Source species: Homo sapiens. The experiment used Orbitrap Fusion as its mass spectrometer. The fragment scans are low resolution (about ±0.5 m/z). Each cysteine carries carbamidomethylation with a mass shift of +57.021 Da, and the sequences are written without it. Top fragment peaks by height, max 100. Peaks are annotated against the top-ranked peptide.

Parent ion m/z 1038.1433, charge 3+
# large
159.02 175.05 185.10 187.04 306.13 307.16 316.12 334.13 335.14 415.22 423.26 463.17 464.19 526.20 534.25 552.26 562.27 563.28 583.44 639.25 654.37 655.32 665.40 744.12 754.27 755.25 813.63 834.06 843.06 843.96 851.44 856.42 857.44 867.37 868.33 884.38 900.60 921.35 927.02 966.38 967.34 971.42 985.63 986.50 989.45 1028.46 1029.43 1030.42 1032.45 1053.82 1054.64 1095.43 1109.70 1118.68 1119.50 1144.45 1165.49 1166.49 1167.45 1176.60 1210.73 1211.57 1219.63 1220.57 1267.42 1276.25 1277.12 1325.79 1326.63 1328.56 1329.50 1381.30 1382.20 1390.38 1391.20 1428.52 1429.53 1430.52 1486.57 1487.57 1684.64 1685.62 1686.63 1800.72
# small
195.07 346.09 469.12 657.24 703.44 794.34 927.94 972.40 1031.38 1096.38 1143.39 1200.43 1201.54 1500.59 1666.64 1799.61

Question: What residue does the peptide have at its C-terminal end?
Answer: R, arginine.

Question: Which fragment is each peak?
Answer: 159.02 is imm. W | 185.10 is y1 | 306.13 is a2 | 316.12 is b2-18 | 334.13 is b2 | 463.17 is b3 | 464.19 is b3+i | 534.25 is a4 | 562.27 is b4 | 563.28 is b4+i | 583.44 is y10^2 | 654.37 is y5 | 655.32 is y5+i | 744.12 is y13^2 | 754.27 is b13-18^2 | 794.34 is y14^2 | 813.63 is y22^3 or b14^2 | 843.06 is y15^2 | 856.42 is y7 | 857.44 is y7+i | 900.60 is y16^2 | 971.42 is y8 | 972.40 is y8+i | 985.63 is y18^2 | 1028.46 is y9 | 1029.43 is y9+i | 1032.45 is prec-18^3 | 1053.82 is y19^2 | 1118.68 is y20^2 | 1143.39 is b9 | 1165.49 is y10 | 1166.49 is y10+i | 1200.43 is b10 | 1219.63 is y22^2 | 1276.25 is y23^2 | 1325.79 is y24^2 | 1328.56 is y11 | 1329.50 is y11+i | 1381.30 is y25-18^2 | 1390.38 is y25^2 | 1428.52 is b12 | 1429.53 is y12 | 1430.52 is y12+i | 1486.57 is y13 | 1487.57 is y13+i | 1684.64 is y15 | 1685.62 is y15+i

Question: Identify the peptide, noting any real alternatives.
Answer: FWEVISDEHGIDPTGTYHGDSDLQLDR[Label:13C(6)15N(4)]
Confidence: 99%

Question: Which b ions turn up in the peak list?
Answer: b2, b3, b4, b9, b10 and b12.

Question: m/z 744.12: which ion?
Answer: m/z 744.12 is assigned as y13^2, that is, the last 13 residues (GTYHGDSDLQLDR), charge 2+.

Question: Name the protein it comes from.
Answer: Tubulin beta chain (TUBB, P07437), residues 20 to 46.